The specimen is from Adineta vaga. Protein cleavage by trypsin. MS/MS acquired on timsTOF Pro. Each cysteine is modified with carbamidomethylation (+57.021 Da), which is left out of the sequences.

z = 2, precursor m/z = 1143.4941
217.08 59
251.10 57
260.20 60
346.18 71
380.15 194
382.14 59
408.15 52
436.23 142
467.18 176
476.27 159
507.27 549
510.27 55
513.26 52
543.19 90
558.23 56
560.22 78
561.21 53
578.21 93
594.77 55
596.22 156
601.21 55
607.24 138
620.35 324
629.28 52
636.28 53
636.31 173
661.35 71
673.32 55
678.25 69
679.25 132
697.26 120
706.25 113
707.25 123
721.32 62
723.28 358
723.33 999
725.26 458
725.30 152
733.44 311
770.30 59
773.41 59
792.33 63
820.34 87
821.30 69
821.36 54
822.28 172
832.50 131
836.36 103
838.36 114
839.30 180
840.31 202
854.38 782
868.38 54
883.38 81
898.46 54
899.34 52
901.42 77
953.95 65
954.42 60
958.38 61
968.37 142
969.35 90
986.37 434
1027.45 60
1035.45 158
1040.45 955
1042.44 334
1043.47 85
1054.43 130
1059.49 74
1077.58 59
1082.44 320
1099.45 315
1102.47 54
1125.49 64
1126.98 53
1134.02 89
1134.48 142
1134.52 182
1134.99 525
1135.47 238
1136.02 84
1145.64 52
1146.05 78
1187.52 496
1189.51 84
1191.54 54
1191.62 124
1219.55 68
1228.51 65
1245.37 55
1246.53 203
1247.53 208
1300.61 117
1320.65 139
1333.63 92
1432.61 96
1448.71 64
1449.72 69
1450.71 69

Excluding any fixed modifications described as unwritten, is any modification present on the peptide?
No modifications to list.

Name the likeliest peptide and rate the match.
1) SEYSEENFLFWMSCESLK: 99%

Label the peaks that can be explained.
b2 (217.08); internal YS (251.10); y2 (260.20); b3 (380.15); b4 (467.18); y4 (476.27); b5-H2O (578.21); b5 (596.22); y5 (636.31); a6 (697.26); b6-H2O (707.25); y6 (723.33); b6 (725.26); b7-H2O (821.30); b7-NH3 (822.28); y7-H2O (836.36); b7 (839.30); y7 (854.38); a8 (958.38); b8-H2O (968.37); b8-NH3 (969.35); b8 (986.37); y16(2+) (1035.45); y8 (1040.45); b9-NH3 (1082.44); b9 (1099.45); parent-H2O(2+) (1134.48); parent-NH3(2+) (1134.99); y9 (1187.52); b10-H2O (1228.51); b10 (1246.53); b10 M+1 (1247.53); y10 (1300.61); b11 (1432.61)
Likely co-fragmented peptide: DGCLNYIEENDEVLIAGFGR (2+, m/z 1142.53): y4 (436.23); y5 (507.27); y6 (620.35); b6 (723.28); y7 (733.44); y8 (832.50); y13 (1448.71)